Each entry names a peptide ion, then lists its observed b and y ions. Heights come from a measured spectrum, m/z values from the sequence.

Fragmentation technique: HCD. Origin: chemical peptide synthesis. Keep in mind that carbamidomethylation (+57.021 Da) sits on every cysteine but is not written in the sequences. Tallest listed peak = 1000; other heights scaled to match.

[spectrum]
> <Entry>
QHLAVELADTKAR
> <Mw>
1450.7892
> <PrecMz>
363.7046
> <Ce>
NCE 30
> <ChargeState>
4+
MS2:
175.12 | 645 y1
238.15 | 630 y4^2
246.16 | 440 y2
266.12 | 419 b2
295.67 | 304 y5^2
331.19 | 492 y6^2
374.25 | 341 y3
379.21 | 489 b3
387.73 | 347 y7^2
450.25 | 423 b4
452.25 | 78 y8^2
475.30 | 801 y4
549.31 | 71 b5
590.33 | 833 y5
661.36 | 1000 y6
662.37 | 308 y12^2
774.45 | 78 y7
903.49 | 72 y8

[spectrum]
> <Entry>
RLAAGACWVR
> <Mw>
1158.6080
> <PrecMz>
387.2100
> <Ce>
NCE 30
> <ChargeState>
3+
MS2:
175.12 | 475 y1
274.19 | 336 y2
310.65 | 114 y4^2
341.23 | 184 b3
412.27 | 167 b4
460.27 | 772 y3
469.29 | 1000 b5
493.26 | 109 b9^2
540.33 | 425 b6
620.30 | 594 y4
691.33 | 40 y5
700.36 | 100 b7
748.36 | 32 y6

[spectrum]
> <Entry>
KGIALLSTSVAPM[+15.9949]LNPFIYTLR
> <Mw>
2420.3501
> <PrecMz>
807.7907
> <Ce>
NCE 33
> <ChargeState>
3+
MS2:
175.12 | 144 y1
186.12 | 30 b2
288.20 | 41 y2
299.21 | 30 b3
370.24 | 37 b4
389.25 | 72 y3
455.26 | 139 y7^2
483.33 | 108 b5
521.32 | 28 b11^2
552.31 | 224 y4
569.85 | 24 b12^2
596.41 | 127 b6
642.34 | 33 y10^2
643.36 | 39 b13^2
665.40 | 159 y5
683.45 | 61 b7
690.87 | 380 y11^2
726.39 | 31 y12^2
784.49 | 46 b8
812.47 | 111 y6
871.52 | 170 b9
909.52 | 1000 y7
970.59 | 177 b10
1023.56 | 397 y8
1041.63 | 508 b11
1136.65 | 256 y9
1283.68 | 38 y10
1285.72 | 37 b13
1380.73 | 128 y11

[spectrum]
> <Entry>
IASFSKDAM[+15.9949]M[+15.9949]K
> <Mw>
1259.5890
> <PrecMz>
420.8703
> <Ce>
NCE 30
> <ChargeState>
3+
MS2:
147.11 | 426 y1
185.13 | 677 b2
294.15 | 305 y2
378.17 | 155 y6^2
421.69 | 528 y7^2
441.18 | 68 y3
495.23 | 449 y8^2
512.22 | 405 y4
538.74 | 976 y9^2
574.26 | 1000 y10^2
627.25 | 578 y5
755.34 | 296 y6
842.37 | 664 y7
989.44 | 55 y8

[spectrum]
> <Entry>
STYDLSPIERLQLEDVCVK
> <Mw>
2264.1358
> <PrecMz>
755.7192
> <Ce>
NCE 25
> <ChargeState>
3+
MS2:
136.08 | 204 Y immonium
147.11 | 67 y1
189.09 | 124 b2
406.21 | 18 y3
467.18 | 170 b4
505.28 | 49 y4
580.26 | 62 b5
620.31 | 20 y5
630.34 | 31 y10^2
667.29 | 47 b6
694.86 | 21 y11^2
702.36 | 20 b12^2
749.35 | 77 y6
799.93 | 965 y13^2
843.45 | 1000 y14^2
862.43 | 52 y7
899.99 | 359 y15^2
957.50 | 468 y16^2
1006.47 | 19 b9
1039.04 | 403 y17^2

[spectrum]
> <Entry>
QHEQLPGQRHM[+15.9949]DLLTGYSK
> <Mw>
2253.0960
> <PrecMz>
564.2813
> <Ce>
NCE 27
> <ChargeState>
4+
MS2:
147.11 | 83 y1
234.14 | 75 y2
266.12 | 45 b2
278.14 | 45 y5^2
334.68 | 39 y6^2
395.17 | 27 b3
397.21 | 26 y3
454.23 | 145 y4
507.92 | 34 y13^3
522.26 | 43 y9^2
523.23 | 159 b4
529.59 | 45 b13^3
540.27 | 551 y14^3
555.28 | 622 y5
567.28 | 31 b14^3
577.97 | 26 y15^3
636.31 | 84 b5
663.67 | 76 y17^3
668.36 | 299 y6
668.84 | 55 y11^2
709.35 | 55 y18^3
732.87 | 59 y12^2
733.36 | 66 b6
737.34 | 57 b12^2
761.38 | 223 y13^2
781.45 | 61 y7
793.88 | 33 b13^2
809.90 | 1000 y14^2
866.45 | 50 y15^2
896.47 | 48 y8

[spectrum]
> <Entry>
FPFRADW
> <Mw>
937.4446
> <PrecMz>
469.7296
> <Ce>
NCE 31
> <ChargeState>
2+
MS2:
205.10 | 77 y1
245.13 | 55 b2
320.12 | 22 y2
367.68 | 16 b6^2
396.20 | 1000 y6^2
547.26 | 78 y4
619.34 | 6 b5
694.33 | 550 y5
734.36 | 80 b6
791.38 | 560 y6

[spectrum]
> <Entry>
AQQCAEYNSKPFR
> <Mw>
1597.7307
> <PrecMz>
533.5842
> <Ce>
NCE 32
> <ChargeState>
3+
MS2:
175.12 | 217 y1
200.10 | 654 b2
317.69 | 50 y5^2
322.19 | 33 y2
328.16 | 96 b3
374.71 | 137 y6^2
419.24 | 1000 y3
456.24 | 331 y7^2
520.76 | 321 y8^2
547.34 | 117 y4
556.28 | 564 y9^2
634.37 | 305 y5
636.30 | 802 y10^2
700.32 | 375 y11^2
748.41 | 383 y6
911.47 | 432 y7
1040.52 | 260 y8
1111.55 | 246 y9

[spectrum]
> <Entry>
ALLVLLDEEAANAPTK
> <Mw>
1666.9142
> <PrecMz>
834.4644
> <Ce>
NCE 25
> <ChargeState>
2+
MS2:
147.11 | 52 y1
185.13 | 216 b2
248.16 | 18 y2
298.21 | 701 b3
345.21 | 677 y3
397.28 | 667 b4
416.25 | 309 y4
510.36 | 558 b5
530.29 | 209 y5
601.33 | 226 y6
623.45 | 257 b6
636.33 | 61 y12^2
672.37 | 226 y7
685.86 | 83 y13^2
738.48 | 81 b7
742.40 | 74 y14^2
801.41 | 218 y8
867.52 | 71 b8
930.45 | 257 y9
996.56 | 107 b9
1045.48 | 1000 y10
1067.60 | 130 b10
1138.64 | 87 b11
1158.56 | 936 y11
1252.68 | 52 b12
1271.65 | 795 y12
1323.72 | 317 b13
1370.72 | 217 y13
1483.80 | 49 y14

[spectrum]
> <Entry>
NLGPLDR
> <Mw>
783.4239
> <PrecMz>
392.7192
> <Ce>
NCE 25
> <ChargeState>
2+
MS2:
175.12 | 54 y1
228.13 | 211 b2
250.65 | 92 y4^2
279.16 | 24 y5^2
285.16 | 30 b3
290.15 | 13 y2
335.70 | 31 y6^2
403.23 | 15 y3
500.28 | 207 y4
557.30 | 1000 y5
610.32 | 27 b6
670.39 | 26 y6

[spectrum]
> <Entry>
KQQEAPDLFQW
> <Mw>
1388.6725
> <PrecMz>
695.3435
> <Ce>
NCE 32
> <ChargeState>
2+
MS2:
205.10 | 395 y1
257.16 | 46 b2
293.15 | 8 b5^2
333.16 | 243 y2
341.68 | 6 b6^2
385.22 | 62 b3
399.19 | 31 b7^2
455.74 | 47 b8^2
480.22 | 53 y3
514.26 | 108 b4
529.27 | 16 b9^2
585.30 | 457 b5
593.30 | 21 b10^2
593.31 | 21 y4
682.35 | 17 b6
797.38 | 552 b7
805.39 | 104 y6
876.43 | 38 y7
910.46 | 1000 b8
1057.53 | 476 b9
1133.53 | 9 y9
1185.59 | 197 b10

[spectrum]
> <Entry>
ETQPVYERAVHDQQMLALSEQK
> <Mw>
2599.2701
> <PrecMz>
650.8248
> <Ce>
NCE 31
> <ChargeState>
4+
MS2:
147.11 | 213 y1
231.10 | 70 b2
246.13 | 26 y4^2
275.17 | 169 y2
302.67 | 27 y5^2
404.21 | 68 y3
456.21 | 23 b4
491.25 | 318 y4
561.27 | 38 b14^3
587.30 | 37 b10^2
604.33 | 320 y5
675.37 | 528 y6
682.67 | 43 y17^3
714.35 | 120 y12^2
715.70 | 42 y18^3
718.34 | 88 b6
748.05 | 1000 y19^3
777.37 | 105 b13^2
788.45 | 247 y7
841.40 | 60 b14^2
877.45 | 43 y15^2
919.49 | 118 y8
1023.51 | 68 y17^2
1047.55 | 48 y9

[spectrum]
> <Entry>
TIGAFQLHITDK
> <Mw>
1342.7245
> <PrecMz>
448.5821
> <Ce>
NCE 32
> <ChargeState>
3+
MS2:
147.11 | 897 y1
215.14 | 708 b2
262.14 | 325 y2
363.19 | 813 y3
427.74 | 234 y7^2
476.27 | 602 y4
501.27 | 923 y8^2
536.79 | 261 y9^2
565.30 | 1000 y10^2
613.33 | 816 y5
726.41 | 908 y6
854.47 | 476 y7
868.47 | 110 b8
1001.54 | 247 y8